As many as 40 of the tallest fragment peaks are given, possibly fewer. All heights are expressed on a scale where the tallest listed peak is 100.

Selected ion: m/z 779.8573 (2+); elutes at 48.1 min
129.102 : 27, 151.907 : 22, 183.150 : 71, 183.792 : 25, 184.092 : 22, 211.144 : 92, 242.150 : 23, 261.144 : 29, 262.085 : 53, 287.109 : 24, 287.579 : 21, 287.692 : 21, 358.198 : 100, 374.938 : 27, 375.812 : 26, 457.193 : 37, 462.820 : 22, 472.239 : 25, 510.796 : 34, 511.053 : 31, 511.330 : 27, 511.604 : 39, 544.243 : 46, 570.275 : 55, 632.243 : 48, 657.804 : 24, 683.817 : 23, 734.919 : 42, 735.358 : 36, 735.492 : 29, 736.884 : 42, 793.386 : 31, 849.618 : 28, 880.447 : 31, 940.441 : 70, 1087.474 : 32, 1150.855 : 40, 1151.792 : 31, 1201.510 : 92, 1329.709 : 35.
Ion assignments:
  261.144 y2 +LE
  358.198 y3 +P
  472.239 y4 +N
  457.193 b4
  570.275 b5 +I
  940.441 b9
  1087.474 b10 +M(ox)
  1201.510 b11 +N
Possible identities:
1. TPEEINQGAM(ox)NPLE: 90%
Precursor mass error: +1.3 ppm
Bond coverage: 6 of 13
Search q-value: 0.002
Species: Homo sapiens
Precursor neutral mass: 1557.700 Da
Order not shown by the fragments: T1-E4, N6-A9, L13-E14

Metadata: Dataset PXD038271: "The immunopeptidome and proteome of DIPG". Sample from Homo sapiens. Cell pellets lysed in IGEPAL buffer; serial immunoaffinity capture (BB7.2 then W6/32); acid elution, 5 kDa filter, C18 desalting, iRT spike; nanoLC-MS/MS on Q Exactive Plus, DDA, HCD. The sample: strain: SU-DIPG35; material: cultured cells; health: diffuse intrinsic pontine glioma; medium: tumor stem medium; extract: HLA-A2 peptide pull-down (BB7.2); method: Q Exactive Plus, nanoLC-MS/MS DDA. Protease digestion: not performed.